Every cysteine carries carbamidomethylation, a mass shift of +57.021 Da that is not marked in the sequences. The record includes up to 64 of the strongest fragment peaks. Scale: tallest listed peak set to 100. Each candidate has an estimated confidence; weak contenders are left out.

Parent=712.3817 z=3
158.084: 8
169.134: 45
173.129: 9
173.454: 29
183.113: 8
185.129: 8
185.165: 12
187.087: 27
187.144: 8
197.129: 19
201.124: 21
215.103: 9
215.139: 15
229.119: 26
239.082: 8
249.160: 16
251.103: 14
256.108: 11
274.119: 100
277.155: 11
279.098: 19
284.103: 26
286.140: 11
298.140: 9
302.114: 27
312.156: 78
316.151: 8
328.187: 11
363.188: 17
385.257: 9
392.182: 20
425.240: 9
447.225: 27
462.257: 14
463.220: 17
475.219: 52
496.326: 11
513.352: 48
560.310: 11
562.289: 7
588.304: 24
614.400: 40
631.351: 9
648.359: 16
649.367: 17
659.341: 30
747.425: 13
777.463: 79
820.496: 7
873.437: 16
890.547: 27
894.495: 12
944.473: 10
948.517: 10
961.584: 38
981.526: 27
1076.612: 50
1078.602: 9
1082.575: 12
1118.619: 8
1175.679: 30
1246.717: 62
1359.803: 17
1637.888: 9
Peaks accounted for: 513.352 (y4); 614.400 (y5 +T); 777.463 (y6 +Y); 890.547 (y7 +I); 961.584 (y8 +A); 1076.612 (y9 +D); 1175.679 (y10 +V); 1246.717 (y11 +A); 1359.803 (y12 +I); 1637.888 (y14 +DY); 302.114 (b2 +DW); 496.326 (y4-17); 284.103 (b2-18); 274.119 (a2); 169.134 (internal PV-28); 185.129 (internal IA); 197.129 (internal PV); 215.103 (internal VD); 249.160 (internal YI-28); 251.103 (internal DY-28); 277.155 (internal YI); 279.098 (internal DY); 286.140 (internal AVD); 312.156 (internal PVD); 392.182 (internal DYI); 463.220 (internal DYIA); 475.219 (internal PVDY); 588.304 (internal PVDYI); 659.341 (internal PVDYIA)
Peptide candidates:
  DWPVDYIAVDAIYTPIRK - probable, 90%
Modified residues: none
Molecular formula: C101H151N23O28
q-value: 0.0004
Protein match: DNA-directed RNA polymerase subunit alpha (rpoA, Q8RE44)
Position in protein: 160-177
Protein's organism: Fusobacterium nucleatum
Neutral mass: 2134.123 Da
Residues the ladder does not order: D1-W2, P3-V4, D5-Y6, P15-K18

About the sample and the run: Species of origin: Fusobacterium nucleatum subsp. nucleatum ATCC 23726. Sample details: strain: ATCC 23726; material: cells; genome: NZ_CP028109.1. Proteolytic enzyme: trypsin. Recorded with HCD fragmentation (instrument: Orbitrap Fusion).